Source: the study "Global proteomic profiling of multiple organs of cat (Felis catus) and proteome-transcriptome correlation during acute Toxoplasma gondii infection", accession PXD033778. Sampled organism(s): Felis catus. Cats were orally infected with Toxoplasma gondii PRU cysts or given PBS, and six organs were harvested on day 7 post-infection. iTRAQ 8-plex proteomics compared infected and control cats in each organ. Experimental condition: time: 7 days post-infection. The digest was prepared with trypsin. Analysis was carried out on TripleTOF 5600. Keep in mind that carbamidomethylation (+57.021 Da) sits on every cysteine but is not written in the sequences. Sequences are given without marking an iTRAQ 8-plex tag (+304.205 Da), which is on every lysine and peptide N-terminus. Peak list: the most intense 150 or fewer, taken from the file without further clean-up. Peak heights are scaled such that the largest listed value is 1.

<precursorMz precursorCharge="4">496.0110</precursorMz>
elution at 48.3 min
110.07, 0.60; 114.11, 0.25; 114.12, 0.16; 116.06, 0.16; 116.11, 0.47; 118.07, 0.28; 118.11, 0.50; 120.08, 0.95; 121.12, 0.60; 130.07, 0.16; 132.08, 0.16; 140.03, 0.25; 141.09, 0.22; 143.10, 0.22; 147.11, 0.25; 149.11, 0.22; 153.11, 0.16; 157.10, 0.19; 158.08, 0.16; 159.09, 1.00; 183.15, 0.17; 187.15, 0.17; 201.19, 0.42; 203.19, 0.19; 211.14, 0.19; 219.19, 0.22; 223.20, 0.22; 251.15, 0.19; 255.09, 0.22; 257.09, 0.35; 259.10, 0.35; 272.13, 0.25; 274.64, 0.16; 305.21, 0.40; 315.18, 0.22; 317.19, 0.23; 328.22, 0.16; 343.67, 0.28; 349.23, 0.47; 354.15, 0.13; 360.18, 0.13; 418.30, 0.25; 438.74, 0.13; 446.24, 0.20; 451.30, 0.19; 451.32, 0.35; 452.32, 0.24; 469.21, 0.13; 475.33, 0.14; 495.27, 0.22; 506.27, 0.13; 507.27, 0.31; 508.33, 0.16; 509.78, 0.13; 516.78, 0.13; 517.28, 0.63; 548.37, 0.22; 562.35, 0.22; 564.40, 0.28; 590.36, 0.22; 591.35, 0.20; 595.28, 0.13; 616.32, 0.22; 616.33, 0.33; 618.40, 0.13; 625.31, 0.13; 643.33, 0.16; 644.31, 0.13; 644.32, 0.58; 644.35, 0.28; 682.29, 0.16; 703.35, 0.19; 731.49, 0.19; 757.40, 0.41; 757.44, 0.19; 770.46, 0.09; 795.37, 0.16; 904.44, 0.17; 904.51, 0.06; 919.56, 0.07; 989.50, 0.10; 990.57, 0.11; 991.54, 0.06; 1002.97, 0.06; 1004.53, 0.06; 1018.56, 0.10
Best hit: DSHLFQVFWAEAAR [99%]
Elemental formula: C85[13C]7H133N24[15N]O24
Calculated mass: 1980.0160 Da
Explained intensity: 32%
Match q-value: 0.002
Measured neutral mass: 1980.015 Da
Order not fixed by the main ion series: D1-S2, F5-Q6, V7-F8, A12-R14
Marked peaks: y3 (317.19), y4 (446.24), y5 (517.28), y6 (703.35), b2 (507.27), b3 (644.32), b4 (757.40), b6^2+ (516.78), a3 (616.33), internal AEA (272.13), immonium H (110.07), immonium W (159.09), intact tag (305.21), reporter (114.11), reporter (114.12), reporter (116.11), reporter (118.11)